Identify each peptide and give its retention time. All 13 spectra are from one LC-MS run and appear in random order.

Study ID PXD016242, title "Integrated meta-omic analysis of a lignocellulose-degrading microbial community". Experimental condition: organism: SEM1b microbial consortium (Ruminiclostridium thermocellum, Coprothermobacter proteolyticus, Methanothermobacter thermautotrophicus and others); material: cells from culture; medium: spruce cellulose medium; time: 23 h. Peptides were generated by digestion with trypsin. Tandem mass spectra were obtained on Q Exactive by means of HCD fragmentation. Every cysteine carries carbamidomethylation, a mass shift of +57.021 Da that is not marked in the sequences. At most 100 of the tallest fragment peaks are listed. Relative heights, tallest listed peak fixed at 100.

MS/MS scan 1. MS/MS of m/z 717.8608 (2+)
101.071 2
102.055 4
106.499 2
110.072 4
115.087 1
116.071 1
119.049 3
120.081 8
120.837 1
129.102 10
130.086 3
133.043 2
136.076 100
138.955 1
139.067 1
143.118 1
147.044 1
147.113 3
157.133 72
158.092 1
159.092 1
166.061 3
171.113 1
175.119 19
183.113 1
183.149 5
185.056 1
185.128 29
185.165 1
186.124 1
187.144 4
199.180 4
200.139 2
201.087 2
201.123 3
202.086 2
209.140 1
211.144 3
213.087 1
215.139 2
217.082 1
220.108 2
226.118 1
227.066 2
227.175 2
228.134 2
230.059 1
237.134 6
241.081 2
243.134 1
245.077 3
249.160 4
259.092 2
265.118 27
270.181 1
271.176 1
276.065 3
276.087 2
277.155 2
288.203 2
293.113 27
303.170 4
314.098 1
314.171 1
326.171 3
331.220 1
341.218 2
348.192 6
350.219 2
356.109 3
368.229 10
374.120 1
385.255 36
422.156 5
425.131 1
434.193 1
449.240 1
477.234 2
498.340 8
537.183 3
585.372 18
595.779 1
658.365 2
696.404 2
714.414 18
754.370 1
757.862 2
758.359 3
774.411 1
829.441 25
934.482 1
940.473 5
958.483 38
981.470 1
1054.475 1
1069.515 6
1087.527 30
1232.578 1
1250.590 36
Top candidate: AIYEEDESLPIR (confidence 0.99)
Fragment assignments: 136.076 Y immonium, 157.133 a2, 958.483 y8, 385.255 y3, 1250.590 y10, 1087.527 y9, 185.128 b2, 293.113 int YE, 265.118 int YE-CO, 829.441 y7, 175.119 y1, 585.372 y5, 714.414 y6, 368.229 y3-NH3, 498.340 y4, 348.192 b3, 1069.515 y9-H2O, 940.473 y8-H2O, 422.156 int YEE, 183.149 int LP-CO, 102.055 E immonium, 249.160 int IY-CO, 245.077 int ED, 537.183 int YEED, 211.144 int LP, 356.109 int EED-H2O, 201.123 int SL, 277.155 int IY, 288.203 y2, 259.092 int EE, 241.081 int EE-H2O, 477.234 b4, 696.404 y6-H2O, 227.066 int ED-H2O, 374.120 int EED, 158.092 y1-NH3, 183.113 int SL-H2O, 217.082 int ES, 449.240 a4, 1232.578 y10-H2O, 271.176 y2-NH3
Retention time: 33.8 min

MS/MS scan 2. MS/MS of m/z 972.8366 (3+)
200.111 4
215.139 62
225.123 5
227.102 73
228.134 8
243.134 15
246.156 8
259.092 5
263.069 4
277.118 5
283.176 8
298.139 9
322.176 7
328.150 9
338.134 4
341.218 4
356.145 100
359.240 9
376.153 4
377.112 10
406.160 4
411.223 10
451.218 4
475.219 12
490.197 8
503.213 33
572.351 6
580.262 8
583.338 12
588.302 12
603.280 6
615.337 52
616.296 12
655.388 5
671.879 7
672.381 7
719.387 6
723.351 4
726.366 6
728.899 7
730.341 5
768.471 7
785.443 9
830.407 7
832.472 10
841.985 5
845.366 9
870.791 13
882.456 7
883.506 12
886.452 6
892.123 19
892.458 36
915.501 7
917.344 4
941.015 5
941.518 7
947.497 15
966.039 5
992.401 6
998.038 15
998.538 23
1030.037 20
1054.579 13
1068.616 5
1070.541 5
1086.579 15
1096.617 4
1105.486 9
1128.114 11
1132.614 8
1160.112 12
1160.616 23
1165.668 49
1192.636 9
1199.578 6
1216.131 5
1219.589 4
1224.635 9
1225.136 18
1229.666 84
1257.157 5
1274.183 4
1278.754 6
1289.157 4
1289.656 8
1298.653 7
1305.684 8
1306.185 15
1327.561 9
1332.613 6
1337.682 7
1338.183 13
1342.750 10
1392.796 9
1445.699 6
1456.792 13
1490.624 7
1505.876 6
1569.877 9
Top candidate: ELPEEFLNDM(+15.99)ILNLPGKDIM(+15.99)NVLAR (confidence 0.99)
Fragment assignments: 356.145 int PEE, 1229.666 y11, 215.139 a2, 615.337 y11^2, 1165.668 y11-CH4SO, 892.458 y23^3 isotope, 503.213 int PEEF, 1160.616 y20^2 isotope, 998.538 y18-CH4SO^2 isotope, 1030.037 y18^2, 892.123 y23^3, 1225.136 y21^2 isotope, 998.038 y18-CH4SO^2, 1306.185 y23-CH4SO^2 isotope, 243.134 b2, 947.497 y8, 1086.579 y19^2, 1338.183 y23^2 isotope, 1456.792 y13, 1054.579 y19-CH4SO^2, 883.506 y16-CH4SO^2, 616.296 int PEEFL, 583.338 y11-CH4SO^2, 1160.112 y20^2, 1128.114 y20-CH4SO^2, 1342.750 y12, 377.112 int NDM(+15.99), 832.472 y7, 1224.635 y21^2, 359.240 y3, 1392.796 y13-CH4SO, 1569.877 y14, 785.443 y14^2, 1192.636 y21-CH4SO^2, 490.197 int LNDM(+15.99), 1289.656 y22^2 isotope, 1305.684 y23-CH4SO^2, 283.176 int PGK, 246.156 y2, 1132.614 y10, 580.262 b5-H2O, 1337.682 y23^2, 768.471 y7-CH4SO, 672.381 y12^2 isotope, 671.879 y12^2, 728.899 y13^2, 915.501 y16^2, 322.176 b3-H2O, 1278.754 y12-CH4SO, 572.351 y5, 719.387 y6, 1505.876 y14-CH4SO, 225.123 b2-H2O, 1257.157 y22-CH4SO^2, 730.341 int PEEFLN, 1068.616 y10-CH4SO, 655.388 y6-CH4SO, 841.985 y15^2, 1216.131 y21-NH3^2, 451.218 b4-H2O, 341.218 int ILN, 338.134 int PEE-H2O, 376.153 int DM(+15.99)I, 1289.157 y22^2, 406.160 int EEF
Retention time: 62.2 min

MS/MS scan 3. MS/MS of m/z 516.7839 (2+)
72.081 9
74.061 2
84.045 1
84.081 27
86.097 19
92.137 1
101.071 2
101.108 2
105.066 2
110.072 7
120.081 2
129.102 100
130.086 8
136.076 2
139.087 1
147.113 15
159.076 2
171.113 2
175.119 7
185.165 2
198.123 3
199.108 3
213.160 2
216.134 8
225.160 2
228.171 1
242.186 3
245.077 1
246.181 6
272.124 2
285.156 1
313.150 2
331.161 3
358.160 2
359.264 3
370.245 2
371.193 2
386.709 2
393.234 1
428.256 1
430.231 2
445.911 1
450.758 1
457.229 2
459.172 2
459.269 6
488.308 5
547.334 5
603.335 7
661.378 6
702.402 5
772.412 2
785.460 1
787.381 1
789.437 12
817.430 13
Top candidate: SKDVDEIVK (confidence 0.99)
Fragment assignments: 129.102 y1-H2O, 84.081 K-NH3 immonium, 86.097 L/I immonium, 147.113 y1, 817.430 y7, 72.081 V immonium, 130.086 y1-NH3, 216.134 b2, 603.335 y5, 246.181 y2, 702.402 y6, 488.308 y4, 331.161 b3, 199.108 b2-NH3, 359.264 y3, 198.123 b2-H2O, 358.160 int DEI, 430.231 b4, 459.172 int DVDE, 101.108 K immonium, 457.229 int VDEI, 313.150 b3-H2O, 787.381 b7, 84.045 E-H2O immonium, 228.171 y2-H2O
Probable second peptide in the scan: LKQNPFKR (2+, m/z 515.81): 175.119 y1, 242.186 b2, 370.245 b3, 547.334 y4, 661.378 y5, 789.437 y6
Retention time: 13.0 min

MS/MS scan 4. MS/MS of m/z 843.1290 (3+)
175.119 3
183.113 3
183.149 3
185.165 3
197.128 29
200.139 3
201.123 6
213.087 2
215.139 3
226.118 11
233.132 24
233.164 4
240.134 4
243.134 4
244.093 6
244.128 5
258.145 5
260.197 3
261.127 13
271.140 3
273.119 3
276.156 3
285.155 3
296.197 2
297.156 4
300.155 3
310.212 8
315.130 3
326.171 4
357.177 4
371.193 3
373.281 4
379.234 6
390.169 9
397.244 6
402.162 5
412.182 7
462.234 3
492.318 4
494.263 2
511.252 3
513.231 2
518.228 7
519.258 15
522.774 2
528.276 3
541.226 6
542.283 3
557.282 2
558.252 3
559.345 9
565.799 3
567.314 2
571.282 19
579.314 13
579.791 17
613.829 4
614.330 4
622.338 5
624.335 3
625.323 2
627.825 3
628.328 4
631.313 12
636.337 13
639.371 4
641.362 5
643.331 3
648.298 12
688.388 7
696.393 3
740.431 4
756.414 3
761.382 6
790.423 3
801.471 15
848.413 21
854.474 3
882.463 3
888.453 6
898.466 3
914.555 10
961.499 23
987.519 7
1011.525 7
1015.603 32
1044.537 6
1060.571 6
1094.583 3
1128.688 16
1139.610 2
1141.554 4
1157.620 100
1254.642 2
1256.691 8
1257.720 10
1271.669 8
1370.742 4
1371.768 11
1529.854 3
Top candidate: M(+15.99)IEQLKEVGNIVPVISIEGWEK (confidence 0.90)
Fragment assignments: 1157.620 y10, 197.128 b2-CH4SO, 233.132 a2, 961.499 y8, 848.413 y7, 571.282 b10-NH3^2, 579.791 b10^2, 519.258 y4, 261.127 b2, 636.337 b11^2, 579.314 y10^2, 648.298 y5, 631.313 b5, 390.169 b3, 310.212 int IVP, 1256.691 y11, 1271.669 b11, 987.519 b8, 518.228 b4, 888.453 b7, 1044.537 b9, 397.244 int PVIS, 761.382 y6, 1060.571 y9, 201.123 int IS, 258.145 y2-H2O, 639.371 int PVISIE, 628.328 b11-NH3^2 isotope, 1370.742 b12, 1141.554 b10-NH3, 326.171 b3-CH4SO, 243.134 int IE, 300.155 int IEG, 1094.583 b10-CH4SO, 276.156 y2, 285.155 int GNI, 627.825 b11-NH3^2, 462.234 y3, 215.139 int IE-CO, 183.113 int IS-H2O, 271.140 int VGN, 371.193 int IEQ, 756.414 y20^3, 1139.610 y10-H2O, 296.197 int VPV, 522.774 b9^2, 494.263 b8^2, 1254.642 b11-NH3, 567.314 b5-CH4SO
Retention time: 54.5 min

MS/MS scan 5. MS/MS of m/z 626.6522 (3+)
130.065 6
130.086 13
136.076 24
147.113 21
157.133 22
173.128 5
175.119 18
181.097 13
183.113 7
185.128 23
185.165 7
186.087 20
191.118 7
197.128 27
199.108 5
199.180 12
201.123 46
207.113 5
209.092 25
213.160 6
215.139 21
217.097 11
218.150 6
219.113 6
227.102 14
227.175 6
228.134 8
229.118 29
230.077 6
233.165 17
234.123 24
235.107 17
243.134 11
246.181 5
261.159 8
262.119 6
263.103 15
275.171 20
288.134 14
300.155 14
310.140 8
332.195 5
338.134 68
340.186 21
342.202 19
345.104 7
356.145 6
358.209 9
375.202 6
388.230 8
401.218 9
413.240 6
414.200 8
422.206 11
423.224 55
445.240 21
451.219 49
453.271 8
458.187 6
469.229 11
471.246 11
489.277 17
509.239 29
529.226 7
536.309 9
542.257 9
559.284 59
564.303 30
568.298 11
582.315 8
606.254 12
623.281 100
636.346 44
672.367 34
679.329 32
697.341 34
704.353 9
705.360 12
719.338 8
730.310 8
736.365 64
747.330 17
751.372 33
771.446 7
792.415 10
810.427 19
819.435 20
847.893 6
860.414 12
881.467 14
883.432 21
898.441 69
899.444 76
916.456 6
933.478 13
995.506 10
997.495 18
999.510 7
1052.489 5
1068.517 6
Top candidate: EPEIIDLANFLNSM(+15.99)GAK (confidence 0.99)
Fragment assignments: 623.281 y6, 338.134 b3-H2O, 736.365 y7, 559.284 y6-CH4SO, 451.219 b4-H2O, 201.123 y2-NH3, 672.367 y7-CH4SO, 697.341 b6, 679.329 b6-H2O, 564.303 b5-H2O, 509.239 y5, 209.092 b2-H2O, 445.240 y5-CH4SO, 147.113 y1, 340.186 int PEI, 883.432 y8, 819.435 y8-CH4SO, 275.171 y3, 342.202 int IID, 810.427 b7, 227.102 b2, 881.467 b8, 300.155 int DLA, 130.086 y1-NH3, 933.478 y9-CH4SO, 606.254 y6-NH3, 705.360 y13^2, 422.206 y4, 568.298 int PEIID, 469.229 b4, 471.246 int EIID, 995.506 b9, 792.415 b7-H2O, 358.209 y4-CH4SO, 582.315 b5, 453.271 int PEII, 719.338 y7-NH3, 414.200 int DLAN, 356.145 b3, 375.202 int NFL, 218.150 y2, 1068.517 y10, 413.240 int IDLA, 199.108 a2
Retention time: 61.8 min

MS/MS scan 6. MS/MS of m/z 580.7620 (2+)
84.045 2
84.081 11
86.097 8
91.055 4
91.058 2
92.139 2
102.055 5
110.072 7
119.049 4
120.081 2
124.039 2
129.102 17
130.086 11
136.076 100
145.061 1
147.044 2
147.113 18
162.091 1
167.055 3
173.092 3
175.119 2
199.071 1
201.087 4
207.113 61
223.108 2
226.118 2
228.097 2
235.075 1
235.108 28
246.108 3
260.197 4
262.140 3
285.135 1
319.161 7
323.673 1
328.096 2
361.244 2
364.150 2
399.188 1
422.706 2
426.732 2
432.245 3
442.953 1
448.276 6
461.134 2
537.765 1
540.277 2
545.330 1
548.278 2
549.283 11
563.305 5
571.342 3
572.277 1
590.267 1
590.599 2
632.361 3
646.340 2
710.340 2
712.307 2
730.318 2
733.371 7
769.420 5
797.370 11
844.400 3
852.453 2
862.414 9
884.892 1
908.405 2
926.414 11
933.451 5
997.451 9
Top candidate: YAESM(+15.99)DSTIK (confidence 0.99)
Fragment assignments: 136.076 Y immonium, 207.113 a2, 235.108 b2, 147.113 y1, 129.102 y1-H2O, 926.414 y8, 797.370 y7, 84.081 K-NH3 immonium, 130.086 y1-NH3, 862.414 y8-CH4SO, 997.451 y9, 86.097 L/I immonium, 733.371 y7-CH4SO, 448.276 y4, 933.451 y9-CH4SO, 563.305 y5, 102.055 E immonium, 201.087 int AE, 260.197 y2, 173.092 int AE-CO, 361.244 y3, 908.405 y8-H2O, 710.340 y6, 364.150 b3, 84.045 E-H2O immonium, 646.340 y6-CH4SO, 399.188 y7^2, 235.075 int SM(+15.99)
Retention time: 13.4 min

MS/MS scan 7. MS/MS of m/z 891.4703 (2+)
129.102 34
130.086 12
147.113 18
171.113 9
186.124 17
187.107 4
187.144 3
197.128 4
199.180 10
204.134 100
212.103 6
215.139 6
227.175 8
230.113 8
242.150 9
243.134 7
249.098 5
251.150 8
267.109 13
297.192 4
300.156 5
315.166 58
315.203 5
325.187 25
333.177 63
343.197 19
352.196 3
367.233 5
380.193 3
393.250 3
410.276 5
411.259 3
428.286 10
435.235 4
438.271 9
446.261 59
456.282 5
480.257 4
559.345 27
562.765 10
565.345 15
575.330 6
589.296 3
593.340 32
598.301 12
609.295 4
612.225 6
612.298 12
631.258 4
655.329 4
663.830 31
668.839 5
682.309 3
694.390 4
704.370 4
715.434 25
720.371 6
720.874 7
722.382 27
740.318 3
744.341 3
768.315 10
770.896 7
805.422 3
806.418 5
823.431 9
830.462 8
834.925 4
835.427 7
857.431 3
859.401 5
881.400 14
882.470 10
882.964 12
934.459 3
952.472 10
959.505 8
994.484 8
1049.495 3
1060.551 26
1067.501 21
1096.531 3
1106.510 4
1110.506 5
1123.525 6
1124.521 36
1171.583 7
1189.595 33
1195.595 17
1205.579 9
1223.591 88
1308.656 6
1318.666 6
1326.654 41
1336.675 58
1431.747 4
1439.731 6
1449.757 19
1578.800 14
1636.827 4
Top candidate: LGATLHETEDGVIIEGK (confidence 0.99)
Fragment assignments: 204.134 y2, 1223.591 b12, 333.177 y3, 446.261 y4, 315.166 y3-H2O, 1336.675 b13, 1326.654 y12, 1124.521 b11, 129.102 y1-H2O, 1189.595 y11, 593.340 b6, 663.830 y12^2, 722.382 b7, 559.345 y5, 1060.551 y10, 325.187 b4-H2O, 715.434 y7, 1067.501 b10, 343.197 b4, 1449.757 b14, 147.113 y1, 186.124 y2-H2O, 1195.595 a12, 565.345 a6, 1578.800 b15, 267.109 int HE, 612.298 b12^2, 130.086 y1-NH3, 882.470 precursor-H2O^2, 428.286 a5, 562.765 b11^2, 199.180 int II-CO, 952.472 b9, 438.271 b5-H2O, 242.150 b3, 823.431 b8, 1205.579 b12-H2O, 171.113 b2, 251.150 int LH, 830.462 y8, 227.175 int II, 959.505 y9, 230.113 int GAT, 243.134 int IE, 770.896 y14^2, 835.427 y16^2 isotope, 720.874 y13^2 isotope, 1171.583 y11-H2O, 720.371 y13^2, 1318.666 b13-H2O, 575.330 b6-H2O, 215.139 int TL, 1439.731 y13, 212.103 int GAT-H2O, 668.839 b13^2, 249.098 int HE-H2O, 315.203 a4, 456.282 b5, 806.418 y15^2, 300.156 int IEG, 1106.510 b11-H2O, 187.107 y2-NH3, 834.925 y16^2, 694.390 a7, 480.257 y9^2, 197.128 int TL-H2O, 704.370 b7-H2O, 1431.747 b14-H2O, 380.193 int LHE, 1049.495 b10-H2O, 352.196 int TLH, 187.144 int TL-CO, 1096.531 a11, 805.422 b8-H2O, 934.459 b9-H2O
Retention time: 27.9 min

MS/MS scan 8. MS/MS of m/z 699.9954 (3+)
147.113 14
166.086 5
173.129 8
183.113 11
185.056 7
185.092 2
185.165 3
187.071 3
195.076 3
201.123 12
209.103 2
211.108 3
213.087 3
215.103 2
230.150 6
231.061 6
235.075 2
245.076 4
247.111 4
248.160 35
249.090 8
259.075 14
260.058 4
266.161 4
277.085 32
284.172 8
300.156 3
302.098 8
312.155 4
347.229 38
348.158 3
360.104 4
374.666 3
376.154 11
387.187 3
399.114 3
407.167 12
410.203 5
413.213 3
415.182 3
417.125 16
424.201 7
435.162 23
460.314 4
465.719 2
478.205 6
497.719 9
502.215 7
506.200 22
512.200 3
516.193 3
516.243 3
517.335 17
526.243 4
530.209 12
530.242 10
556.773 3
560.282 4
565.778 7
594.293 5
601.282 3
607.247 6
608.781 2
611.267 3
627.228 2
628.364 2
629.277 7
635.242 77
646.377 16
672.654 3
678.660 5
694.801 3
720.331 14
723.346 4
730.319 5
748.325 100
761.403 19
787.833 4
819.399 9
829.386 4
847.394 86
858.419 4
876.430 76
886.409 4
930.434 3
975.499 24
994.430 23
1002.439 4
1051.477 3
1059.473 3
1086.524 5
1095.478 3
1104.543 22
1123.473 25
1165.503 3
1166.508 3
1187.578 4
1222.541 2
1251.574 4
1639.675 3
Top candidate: (-17.03)-QEGHAELVM(+15.99)EVDDEGIVTK (confidence 0.99)
Fragment assignments: 748.325 b7, 847.394 b8, 635.242 b6, 876.430 y8, 347.229 y3, 248.160 y2, 277.085 int M(+15.99)E, 1123.473 b10, 975.499 y9, 994.430 b9, 435.162 b4, 506.200 b5, 1104.543 y10, 761.403 y7, 517.335 y5, 646.377 y6, 417.125 int DDEG, 720.331 a7, 147.113 y1, 259.075 int M(+15.99)E-H2O, 407.167 a4, 201.123 int VT, 376.154 int VM(+15.99)E, 183.113 int VT-H2O, 819.399 a8, 497.719 b9^2, 249.090 int M(+15.99)E-CO, 302.098 int DEG, 173.129 int VT-CO, 424.201 b8^2, 607.247 a6, 231.061 int DD, 230.150 y2-H2O, 478.205 a5, 678.660 precursor-CH4SO^3, 1086.524 y10-H2O, 730.319 b7-H2O, 829.386 b8-H2O, 1187.578 y11-CH4SO, 247.111 int VM(+15.99), 360.104 int DDE, 858.419 y8-H2O, 460.314 y4, 1251.574 y11, 245.076 int DE, 415.182 int DEGI, 930.434 b9-CH4SO, 300.156 int EGI, 187.071 int EG, 1059.473 b10-CH4SO, 1095.478 a10, 374.666 b7^2, 213.087 a2, 628.364 y6-H2O, 215.103 int VD, 1222.541 b11, 209.103 int HA
Retention time: 36.7 min

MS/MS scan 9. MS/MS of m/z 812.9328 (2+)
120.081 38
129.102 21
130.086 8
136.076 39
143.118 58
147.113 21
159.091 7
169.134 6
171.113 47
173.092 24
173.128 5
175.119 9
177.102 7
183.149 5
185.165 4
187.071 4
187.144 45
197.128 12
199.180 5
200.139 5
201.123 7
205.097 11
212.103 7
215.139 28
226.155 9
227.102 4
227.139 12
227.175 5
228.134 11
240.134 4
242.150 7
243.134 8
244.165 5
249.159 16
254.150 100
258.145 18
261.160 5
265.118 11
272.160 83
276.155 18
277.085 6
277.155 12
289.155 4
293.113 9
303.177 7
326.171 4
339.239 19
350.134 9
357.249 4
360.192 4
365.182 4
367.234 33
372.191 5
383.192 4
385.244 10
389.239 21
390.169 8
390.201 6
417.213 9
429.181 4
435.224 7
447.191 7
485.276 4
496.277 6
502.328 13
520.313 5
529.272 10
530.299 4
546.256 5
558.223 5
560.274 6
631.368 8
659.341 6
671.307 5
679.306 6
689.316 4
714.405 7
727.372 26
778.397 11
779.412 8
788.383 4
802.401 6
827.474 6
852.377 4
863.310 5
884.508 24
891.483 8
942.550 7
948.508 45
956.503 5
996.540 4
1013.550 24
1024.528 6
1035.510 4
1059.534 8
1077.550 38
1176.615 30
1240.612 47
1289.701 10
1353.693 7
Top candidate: GLTLYEGLM(+15.99)ELLEK (confidence 0.99)
Fragment assignments: 254.150 b3-H2O, 272.160 b3, 143.118 a2, 1240.612 y10, 171.113 b2, 948.508 y8, 187.144 int LT-CO, 136.076 Y immonium, 1077.550 y9, 367.234 b4-H2O, 1176.615 y10-CH4SO, 215.139 int LT, 884.508 y8-CH4SO, 1013.550 y9-CH4SO, 147.113 y1, 389.239 y3, 129.102 y1-H2O, 258.145 y2-H2O, 276.155 y2, 249.159 int LY-CO, 502.328 y4, 197.128 int LT-H2O, 277.155 int LY, 778.397 y6, 265.118 int YE-CO, 385.244 b4, 1289.701 y11-CH4SO, 293.113 int YE, 350.134 int YEG, 390.169 int LM(+15.99)E, 631.368 y5, 891.483 y7, 130.086 y1-NH3, 243.134 int EL, 1059.534 y9-H2O, 1353.693 y11, 714.405 y6-CH4SO, 447.191 int EGLM(+15.99), 277.085 int M(+15.99)E, 659.341 b6-H2O, 199.180 int LL-CO, 244.165 a3, 227.175 int LL, 187.071 int EG, 357.249 a4, 530.299 b5-H2O
Retention time: 65.6 min

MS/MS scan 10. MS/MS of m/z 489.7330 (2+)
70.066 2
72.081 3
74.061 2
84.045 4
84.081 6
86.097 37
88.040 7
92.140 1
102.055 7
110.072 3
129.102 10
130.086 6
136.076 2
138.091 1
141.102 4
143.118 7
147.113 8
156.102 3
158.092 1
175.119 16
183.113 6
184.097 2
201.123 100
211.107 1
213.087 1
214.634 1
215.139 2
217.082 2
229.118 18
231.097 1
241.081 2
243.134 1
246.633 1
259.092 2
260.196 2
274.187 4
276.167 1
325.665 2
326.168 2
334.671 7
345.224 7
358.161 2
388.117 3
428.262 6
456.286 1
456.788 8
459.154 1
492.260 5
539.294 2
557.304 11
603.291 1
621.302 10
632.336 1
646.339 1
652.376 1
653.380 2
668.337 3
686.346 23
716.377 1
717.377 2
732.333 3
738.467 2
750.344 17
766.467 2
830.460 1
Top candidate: DLEEM(+15.99)AVR (confidence 0.99)
Fragment assignments: 201.123 a2, 86.097 L/I immonium, 686.346 y6-CH4SO, 229.118 b2, 750.344 y6, 175.119 y1, 557.304 y5-CH4SO, 621.302 y5, 345.224 y3, 88.040 a1, 102.055 E immonium, 428.262 y4-CH4SO, 492.260 y4, 274.187 y2, 84.045 E-H2O immonium, 72.081 V immonium, 732.333 y6-H2O, 215.139 int LE-CO, 259.092 int EE, 241.081 int EE-H2O, 358.161 b3, 246.633 y4^2, 211.107 b2-H2O, 158.092 y1-NH3, 231.097 int EE-CO, 243.134 int LE, 214.634 y4-CH4SO^2, 603.291 y5-H2O
Retention time: 17.5 min

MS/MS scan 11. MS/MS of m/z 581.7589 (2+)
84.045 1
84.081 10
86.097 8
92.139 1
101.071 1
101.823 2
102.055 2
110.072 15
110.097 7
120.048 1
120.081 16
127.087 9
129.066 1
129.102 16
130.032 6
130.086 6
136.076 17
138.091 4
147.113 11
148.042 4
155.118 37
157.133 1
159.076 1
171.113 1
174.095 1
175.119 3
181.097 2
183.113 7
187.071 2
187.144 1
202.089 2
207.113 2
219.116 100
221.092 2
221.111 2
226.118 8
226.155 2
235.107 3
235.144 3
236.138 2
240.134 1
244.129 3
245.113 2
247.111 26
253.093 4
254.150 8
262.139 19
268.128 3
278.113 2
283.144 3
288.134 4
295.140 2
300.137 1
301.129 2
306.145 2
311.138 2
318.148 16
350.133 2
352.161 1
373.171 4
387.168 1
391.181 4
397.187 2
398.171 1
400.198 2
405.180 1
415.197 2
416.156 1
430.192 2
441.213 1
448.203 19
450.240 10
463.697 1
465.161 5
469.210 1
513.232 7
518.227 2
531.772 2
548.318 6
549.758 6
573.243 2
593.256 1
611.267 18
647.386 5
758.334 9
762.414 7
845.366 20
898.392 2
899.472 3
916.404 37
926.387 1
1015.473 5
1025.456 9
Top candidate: M(+15.99)VASFYGEDK (confidence 0.99)
Fragment assignments: 219.116 a2, 916.404 y8, 247.111 b2, 845.366 y7, 448.203 y4, 262.139 y2, 611.267 y5, 136.076 Y immonium, 129.102 y1-H2O, 120.081 F immonium, 318.148 b3, 147.113 y1, 84.081 K-NH3 immonium, 758.334 y6, 254.150 b3-CH4SO, 183.113 b2-CH4SO, 130.086 y1-NH3, 549.758 precursor-CH4SO^2, 465.161 int YGED, 1015.473 y9, 288.134 int ASF-H2O, 373.171 y3-H2O, 391.181 y3, 244.129 y2-H2O, 235.107 int SF, 283.144 int FY-CO, 350.133 int YGE, 102.055 E immonium, 306.145 int ASF, 898.392 y8-H2O, 221.092 int YG, 207.113 int SF-CO, 311.138 int FY, 430.192 y4-H2O, 187.071 int GE, 245.113 y2-NH3, 573.243 precursor-NH3^2, 159.076 int AS, 593.256 y5-H2O, 300.137 b3-H2O, 120.048 a1, 84.045 E-H2O immonium, 171.113 int VA, 398.171 int SFY, 405.180 b4, 469.210 int ASFY, 387.168 b4-H2O
Retention time: 20.3 min

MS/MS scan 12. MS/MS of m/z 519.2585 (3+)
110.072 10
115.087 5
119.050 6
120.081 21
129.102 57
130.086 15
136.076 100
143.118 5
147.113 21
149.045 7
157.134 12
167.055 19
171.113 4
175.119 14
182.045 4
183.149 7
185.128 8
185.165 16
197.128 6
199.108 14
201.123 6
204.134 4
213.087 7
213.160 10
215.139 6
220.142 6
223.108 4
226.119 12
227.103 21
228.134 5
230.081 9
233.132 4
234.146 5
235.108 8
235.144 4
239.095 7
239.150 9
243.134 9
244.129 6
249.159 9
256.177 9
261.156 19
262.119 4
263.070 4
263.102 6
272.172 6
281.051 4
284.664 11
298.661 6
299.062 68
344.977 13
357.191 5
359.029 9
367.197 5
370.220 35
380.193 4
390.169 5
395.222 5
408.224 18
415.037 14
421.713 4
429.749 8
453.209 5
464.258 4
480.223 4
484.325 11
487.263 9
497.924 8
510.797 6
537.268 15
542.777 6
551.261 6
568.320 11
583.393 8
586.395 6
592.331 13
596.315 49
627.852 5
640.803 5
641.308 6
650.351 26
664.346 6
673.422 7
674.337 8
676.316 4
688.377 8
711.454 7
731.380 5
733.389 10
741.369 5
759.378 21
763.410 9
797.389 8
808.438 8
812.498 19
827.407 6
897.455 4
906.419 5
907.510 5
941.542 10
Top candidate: VRNPEYM(+15.99)LEFNK (confidence 0.99)
Fragment assignments: 136.076 Y immonium, 129.102 y1-H2O, 596.315 b5, 370.220 b3, 650.351 y5, 120.081 b2-NH3^2, 147.113 y1, 759.378 b6, 261.156 y2, 408.224 y3, 130.086 y1-NH3, 537.268 y4, 568.320 a5, 733.389 y6-CH4SO, 239.150 b2-NH3, 256.177 b2, 797.389 y6, 497.924 precursor-CH4SO^3, 244.129 y2-NH3, 298.661 b5^2, 906.419 b7, 741.369 b6-H2O, 731.380 a6, 390.169 int PEY, 380.193 b6^2
Retention time: 23.6 min

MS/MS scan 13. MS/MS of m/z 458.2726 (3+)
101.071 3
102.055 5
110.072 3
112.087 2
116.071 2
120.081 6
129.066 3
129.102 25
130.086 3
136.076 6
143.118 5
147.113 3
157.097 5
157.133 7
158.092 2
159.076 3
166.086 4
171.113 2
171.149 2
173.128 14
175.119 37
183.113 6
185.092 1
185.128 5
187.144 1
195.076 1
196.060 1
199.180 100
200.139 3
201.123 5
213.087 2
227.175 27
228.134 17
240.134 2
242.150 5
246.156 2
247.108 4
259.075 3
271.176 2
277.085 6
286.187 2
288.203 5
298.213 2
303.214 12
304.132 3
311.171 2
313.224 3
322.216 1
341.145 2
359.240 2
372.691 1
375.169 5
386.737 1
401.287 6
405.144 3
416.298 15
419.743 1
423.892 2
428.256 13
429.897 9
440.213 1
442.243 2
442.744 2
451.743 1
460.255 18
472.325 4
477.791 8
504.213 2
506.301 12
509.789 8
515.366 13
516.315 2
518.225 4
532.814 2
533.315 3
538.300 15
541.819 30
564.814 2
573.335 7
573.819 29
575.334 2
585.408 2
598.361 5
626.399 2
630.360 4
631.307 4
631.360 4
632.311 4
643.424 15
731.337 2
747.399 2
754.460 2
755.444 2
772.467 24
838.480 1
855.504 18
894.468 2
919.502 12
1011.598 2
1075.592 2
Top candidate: LLAGVM(+15.99)EQVIKR (confidence 0.99)
Fragment assignments: 199.180 a2, 175.119 y1, 541.819 y10-CH4SO^2, 573.819 y10^2, 227.175 b2, 129.102 int GV-CO, 772.467 y6, 460.255 y7^2, 855.504 y7-CH4SO, 228.134 int QV, 538.300 y9^2, 643.424 y5, 416.298 y3, 428.256 y7-CH4SO^2, 515.366 y4, 303.214 y2, 506.301 y9-CH4SO^2, 919.502 y7, 509.789 y8^2, 477.791 y8-CH4SO^2, 157.133 int LA-CO, 277.085 int M(+15.99)E, 375.169 int AGVM(+15.99), 157.097 int GV, 598.361 y11-CH4SO^2, 185.128 int LA, 102.055 E immonium, 242.150 int LAG, 630.360 y11^2, 304.132 int GVM(+15.99), 101.071 Q immonium, 129.066 int AG, 200.139 y3-NH3^2, 405.144 int M(+15.99)EQ, 259.075 int M(+15.99)E-H2O, 626.399 y5-NH3, 158.092 y1-NH3, 504.213 int VM(+15.99)EQ, 286.187 y2-NH3, 1075.592 y9, 298.213 b3, 1011.598 y9-CH4SO, 754.460 y6-H2O, 755.444 y6-NH3, 564.814 y10-H2O^2, 112.087 R-NH3 immonium, 322.216 y5^2, 451.743 y7-NH3^2, 386.737 y6^2
Retention time: 24.0 min